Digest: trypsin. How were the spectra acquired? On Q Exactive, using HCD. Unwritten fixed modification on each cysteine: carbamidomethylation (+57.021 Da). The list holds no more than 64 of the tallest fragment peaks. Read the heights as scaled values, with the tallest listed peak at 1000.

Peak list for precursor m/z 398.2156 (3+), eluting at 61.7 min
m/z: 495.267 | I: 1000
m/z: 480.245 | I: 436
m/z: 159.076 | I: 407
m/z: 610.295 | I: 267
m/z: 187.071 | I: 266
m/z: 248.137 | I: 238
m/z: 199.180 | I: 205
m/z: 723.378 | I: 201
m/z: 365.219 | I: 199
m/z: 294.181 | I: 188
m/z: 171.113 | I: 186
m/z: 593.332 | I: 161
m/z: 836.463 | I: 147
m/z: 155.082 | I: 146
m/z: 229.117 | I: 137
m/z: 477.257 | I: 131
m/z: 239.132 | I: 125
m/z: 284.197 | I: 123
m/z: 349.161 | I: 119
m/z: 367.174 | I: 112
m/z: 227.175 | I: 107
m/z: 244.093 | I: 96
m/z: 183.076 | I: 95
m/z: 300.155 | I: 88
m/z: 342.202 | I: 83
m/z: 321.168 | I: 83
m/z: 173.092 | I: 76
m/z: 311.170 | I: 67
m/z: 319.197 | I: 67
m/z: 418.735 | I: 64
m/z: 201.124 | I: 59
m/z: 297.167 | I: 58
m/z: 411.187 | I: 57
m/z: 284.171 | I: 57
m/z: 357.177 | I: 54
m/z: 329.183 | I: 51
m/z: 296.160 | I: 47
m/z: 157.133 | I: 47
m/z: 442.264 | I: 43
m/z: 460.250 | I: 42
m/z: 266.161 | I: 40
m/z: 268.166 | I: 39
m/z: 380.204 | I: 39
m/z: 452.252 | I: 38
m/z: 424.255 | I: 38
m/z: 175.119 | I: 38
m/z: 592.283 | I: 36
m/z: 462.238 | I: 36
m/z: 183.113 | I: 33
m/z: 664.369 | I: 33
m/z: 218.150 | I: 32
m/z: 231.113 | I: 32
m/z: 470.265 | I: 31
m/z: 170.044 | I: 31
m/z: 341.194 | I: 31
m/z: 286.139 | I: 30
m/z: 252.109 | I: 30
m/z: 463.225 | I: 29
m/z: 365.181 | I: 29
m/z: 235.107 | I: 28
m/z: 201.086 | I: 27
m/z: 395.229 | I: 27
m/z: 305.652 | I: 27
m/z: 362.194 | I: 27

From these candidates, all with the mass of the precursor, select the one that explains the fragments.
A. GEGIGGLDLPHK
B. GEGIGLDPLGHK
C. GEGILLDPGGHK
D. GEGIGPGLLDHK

C = GEGILLDPGGHK. Compare the matched b and y ions: 6 for A, 7 for B, 14 for C and 6 for D.

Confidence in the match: almost certain
Marked peaks: 284.171 y2+ +HK, 341.194 y3+ +G, 495.267 y5+ +PG, 248.137 y5++, 610.295 y6+ +D, 305.652 y6++, 723.378 y7+ +L, 362.194 y7++, 836.463 y8+ +L, 418.735 y8++, 187.071 b2+ +GE, 244.093 b3+ +G, 357.177 b4+ +I, 470.265 b5+ +L, 266.161 y2-H2O+, 380.204 y4-H2O+, 592.283 y6-H2O+, 452.252 b5-H2O+, 159.076 a2+, 329.183 a4+, 442.264 a5+, 155.082 internal-PG, 171.113 internal-GI, 199.180 internal-IL-CO, 201.124 internal-LD-CO, 227.175 internal-IL, 229.117 internal-LD, 252.109 internal-GGH, 284.197 internal-GIL, 300.155 internal-EGI, 342.202 internal-LLD, 349.161 internal-PGGH
Apparently also in the isolation window: EALDAFK, charge 2, m/z 397.21; its peaks: 201.086 b2+, 294.181 y2+, 365.219 y3+, 480.245 y4+, 593.332 y5+, 664.369 y6+